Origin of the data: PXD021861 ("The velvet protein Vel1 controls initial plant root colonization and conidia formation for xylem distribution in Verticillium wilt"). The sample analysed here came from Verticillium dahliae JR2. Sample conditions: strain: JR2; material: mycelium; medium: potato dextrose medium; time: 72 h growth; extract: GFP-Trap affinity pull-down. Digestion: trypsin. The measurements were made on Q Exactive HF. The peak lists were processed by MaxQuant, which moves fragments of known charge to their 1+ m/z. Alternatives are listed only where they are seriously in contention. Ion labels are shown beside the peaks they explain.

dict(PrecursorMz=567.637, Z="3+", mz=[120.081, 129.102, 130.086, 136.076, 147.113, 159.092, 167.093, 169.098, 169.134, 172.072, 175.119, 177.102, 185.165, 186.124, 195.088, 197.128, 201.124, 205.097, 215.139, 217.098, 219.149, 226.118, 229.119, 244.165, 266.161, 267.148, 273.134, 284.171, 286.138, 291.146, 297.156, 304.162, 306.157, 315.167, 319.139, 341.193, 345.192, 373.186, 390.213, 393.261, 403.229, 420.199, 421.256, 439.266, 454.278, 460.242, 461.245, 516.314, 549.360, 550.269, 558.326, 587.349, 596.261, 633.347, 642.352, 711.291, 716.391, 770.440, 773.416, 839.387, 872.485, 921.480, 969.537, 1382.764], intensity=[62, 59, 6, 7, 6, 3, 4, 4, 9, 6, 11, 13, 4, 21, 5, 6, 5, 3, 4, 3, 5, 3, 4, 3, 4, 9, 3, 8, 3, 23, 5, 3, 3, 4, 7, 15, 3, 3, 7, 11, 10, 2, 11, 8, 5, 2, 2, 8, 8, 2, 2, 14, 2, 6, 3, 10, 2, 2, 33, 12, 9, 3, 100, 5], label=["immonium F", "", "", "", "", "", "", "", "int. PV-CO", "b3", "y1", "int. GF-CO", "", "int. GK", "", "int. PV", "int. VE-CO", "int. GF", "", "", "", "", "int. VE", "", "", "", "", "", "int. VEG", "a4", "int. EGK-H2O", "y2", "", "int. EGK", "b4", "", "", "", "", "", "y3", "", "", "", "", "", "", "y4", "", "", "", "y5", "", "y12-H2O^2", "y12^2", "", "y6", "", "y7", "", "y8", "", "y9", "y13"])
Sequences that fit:
* GGGFVEGKPVGEAIVER: 0.99
Formula: C75H121N21O24; Explained intensity: 60%; Bonds covered: 12 of 16; Protein: Allantoinase (BJF96_g5799, A0A2J8C1N8)